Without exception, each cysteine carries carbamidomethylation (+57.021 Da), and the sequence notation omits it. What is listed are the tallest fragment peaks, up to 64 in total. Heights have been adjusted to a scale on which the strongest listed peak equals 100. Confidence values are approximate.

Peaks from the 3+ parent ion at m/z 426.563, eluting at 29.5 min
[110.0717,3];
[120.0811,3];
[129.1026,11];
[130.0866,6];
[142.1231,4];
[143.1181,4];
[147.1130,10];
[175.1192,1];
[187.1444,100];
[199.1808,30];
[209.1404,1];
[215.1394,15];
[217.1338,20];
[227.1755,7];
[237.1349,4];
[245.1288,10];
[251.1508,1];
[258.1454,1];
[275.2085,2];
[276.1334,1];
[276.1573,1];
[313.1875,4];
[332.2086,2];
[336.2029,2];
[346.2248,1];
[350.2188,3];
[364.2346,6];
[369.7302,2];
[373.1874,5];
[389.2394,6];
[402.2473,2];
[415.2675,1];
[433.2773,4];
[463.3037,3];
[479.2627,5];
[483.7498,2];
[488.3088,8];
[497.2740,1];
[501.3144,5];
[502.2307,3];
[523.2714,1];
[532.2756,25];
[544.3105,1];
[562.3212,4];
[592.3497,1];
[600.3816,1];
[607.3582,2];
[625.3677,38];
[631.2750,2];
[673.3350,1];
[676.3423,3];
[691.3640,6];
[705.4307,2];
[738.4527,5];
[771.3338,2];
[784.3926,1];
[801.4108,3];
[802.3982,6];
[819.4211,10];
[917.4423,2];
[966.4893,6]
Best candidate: TIPFQEEGTKK (secure)
PTMs: none; Protein match: Connector enhancer of kinase suppressor of ras 3 (CNKSR3, Q6P9H4); Species: Homo sapiens
Annotation: 147.1130: y1; 275.2085: y2; 433.2773: y4; 562.3212: y5; 691.3640: y6; 819.4211: y7; 966.4893: y8; 483.7498: y8^2+; 532.2756: y9^2+; 215.1394: b2; 129.1026: y1-18; 130.0866: y1-17; 415.2675: y4-18; 544.3105: y5-18; 801.4108: y7-18; 802.3982: y7-17; 523.2714: y9-18^2+; 187.1444: a2; 217.1338: internal PF-28; 245.1288: internal PF; 276.1334: internal FQ; 373.1874: internal PFQ; 502.2307: internal PFQE; 631.2750: internal PFQEE; 120.0811: immonium F

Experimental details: Sample source (organism): Homo sapiens. Fragmentation technique: HCD.